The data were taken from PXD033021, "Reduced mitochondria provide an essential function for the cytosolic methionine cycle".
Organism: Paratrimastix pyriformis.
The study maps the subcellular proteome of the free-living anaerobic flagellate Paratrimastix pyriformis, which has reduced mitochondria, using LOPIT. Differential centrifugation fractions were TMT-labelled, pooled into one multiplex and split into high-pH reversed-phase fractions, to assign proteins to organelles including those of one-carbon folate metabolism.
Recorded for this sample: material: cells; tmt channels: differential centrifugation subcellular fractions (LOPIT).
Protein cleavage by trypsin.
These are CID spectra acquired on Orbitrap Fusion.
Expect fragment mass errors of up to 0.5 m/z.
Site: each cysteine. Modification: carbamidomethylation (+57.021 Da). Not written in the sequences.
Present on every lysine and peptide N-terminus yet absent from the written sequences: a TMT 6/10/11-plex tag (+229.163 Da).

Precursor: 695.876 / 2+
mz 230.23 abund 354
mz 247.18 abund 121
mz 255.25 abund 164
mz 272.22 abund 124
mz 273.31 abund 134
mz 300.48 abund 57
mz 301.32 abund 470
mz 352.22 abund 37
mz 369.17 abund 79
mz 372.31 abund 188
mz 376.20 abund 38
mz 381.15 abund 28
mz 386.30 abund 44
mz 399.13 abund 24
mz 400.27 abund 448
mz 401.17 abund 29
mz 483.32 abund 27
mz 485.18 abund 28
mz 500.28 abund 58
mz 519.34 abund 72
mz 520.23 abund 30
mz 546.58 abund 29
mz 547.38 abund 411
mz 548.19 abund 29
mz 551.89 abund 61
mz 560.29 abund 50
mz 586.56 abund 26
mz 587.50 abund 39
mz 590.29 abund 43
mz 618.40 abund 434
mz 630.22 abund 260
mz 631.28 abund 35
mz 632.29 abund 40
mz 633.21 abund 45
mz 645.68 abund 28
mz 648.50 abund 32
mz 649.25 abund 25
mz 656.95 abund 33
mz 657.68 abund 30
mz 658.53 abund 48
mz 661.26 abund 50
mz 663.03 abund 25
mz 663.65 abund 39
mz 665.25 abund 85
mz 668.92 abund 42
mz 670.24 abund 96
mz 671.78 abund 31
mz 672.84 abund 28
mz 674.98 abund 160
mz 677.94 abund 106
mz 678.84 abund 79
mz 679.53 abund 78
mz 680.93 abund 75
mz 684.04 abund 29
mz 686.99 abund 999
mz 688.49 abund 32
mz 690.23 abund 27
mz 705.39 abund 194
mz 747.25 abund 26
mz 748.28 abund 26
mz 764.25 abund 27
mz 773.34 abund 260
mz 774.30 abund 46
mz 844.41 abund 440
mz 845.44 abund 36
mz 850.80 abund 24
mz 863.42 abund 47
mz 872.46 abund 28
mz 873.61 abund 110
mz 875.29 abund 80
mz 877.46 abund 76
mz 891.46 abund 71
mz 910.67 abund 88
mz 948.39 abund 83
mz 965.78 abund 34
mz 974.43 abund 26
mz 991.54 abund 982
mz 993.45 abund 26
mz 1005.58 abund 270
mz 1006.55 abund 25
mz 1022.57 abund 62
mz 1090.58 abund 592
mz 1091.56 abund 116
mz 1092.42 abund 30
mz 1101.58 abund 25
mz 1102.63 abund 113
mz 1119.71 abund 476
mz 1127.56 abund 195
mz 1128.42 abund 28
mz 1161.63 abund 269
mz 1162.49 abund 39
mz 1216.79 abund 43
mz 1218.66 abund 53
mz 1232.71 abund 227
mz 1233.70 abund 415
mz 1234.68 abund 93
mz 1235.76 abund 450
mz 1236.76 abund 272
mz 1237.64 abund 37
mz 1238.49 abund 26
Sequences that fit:
  AVFASWNNPR	almost certain
Modified residues: only the fixed ones | Intensity explained: 59% | Protein: pyruvate, phosphate dikinase (PAPYR_9710, A0ABQ8UCJ7) | Residues: 227-236 | Taxon: Paratrimastix pyriformis | Order taken from the database: none
Annotated peaks:
272.22  y2
386.30  y3
500.28  y4
773.34  y6
844.41  y7
991.54  y8
1090.58  y9
301.32  b1
400.27  b2
547.38  b3
618.40  b4
705.39  b5
891.46  b6
1005.58  b7
1119.71  b8
1216.79  b9
255.25  y2-NH3
369.17  y3-NH3
483.32  y4-NH3
974.43  y8-NH3
873.61  b6-H2O
1101.58  b8-H2O
1102.63  b8-NH3
273.31  a1
372.31  a2
519.34  a3
686.99  p-H2O²⁺
401.17  b2 isotope
548.19  b3 isotope
774.30  y6 isotope
845.44  y7 isotope
1006.55  b7 isotope
1091.56  y9 isotope